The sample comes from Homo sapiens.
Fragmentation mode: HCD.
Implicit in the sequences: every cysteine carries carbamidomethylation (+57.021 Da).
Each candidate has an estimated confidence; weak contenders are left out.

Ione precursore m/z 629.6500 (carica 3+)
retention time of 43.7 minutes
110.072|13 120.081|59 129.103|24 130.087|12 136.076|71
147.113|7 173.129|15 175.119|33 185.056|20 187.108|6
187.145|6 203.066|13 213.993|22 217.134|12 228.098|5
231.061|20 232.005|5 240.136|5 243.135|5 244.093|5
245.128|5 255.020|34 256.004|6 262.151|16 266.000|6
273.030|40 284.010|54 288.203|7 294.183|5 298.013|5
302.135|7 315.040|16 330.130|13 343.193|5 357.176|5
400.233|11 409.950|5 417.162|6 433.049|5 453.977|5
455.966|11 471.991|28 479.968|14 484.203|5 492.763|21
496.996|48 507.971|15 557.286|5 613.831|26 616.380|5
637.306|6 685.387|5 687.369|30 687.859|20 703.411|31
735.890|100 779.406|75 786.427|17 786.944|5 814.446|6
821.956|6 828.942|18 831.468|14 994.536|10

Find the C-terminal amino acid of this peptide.
R, that is, arginine.

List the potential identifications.
DDVSPFLEGLEERPQR - high

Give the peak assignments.
735.890 y12 2+ | 779.406 y13 2+ | 120.081 immonium F | 175.119 y1 | 687.369 y11 2+ | 613.831 y10 2+ | 492.763 y8 2+ | 231.061 b2 | 828.942 y14 2+ | 330.130 b3 | 203.066 a2 | 400.233 y3 | 302.135 a3 | 417.162 b4 | 557.286 y9 2+ | 343.193 y5 2+

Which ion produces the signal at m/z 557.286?
m/z 557.286 = y9 2+; the last 9 residues (EGLEERPQR), charge 2+.

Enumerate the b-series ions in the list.
b2, b3 and b4.

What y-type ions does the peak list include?
y1, y3, y5, y8, y9, y10, y11, y12, y13 and y14.

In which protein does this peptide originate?
Proteasome subunit alpha type-1 (PSMA1, P25786), residues 227 to 242.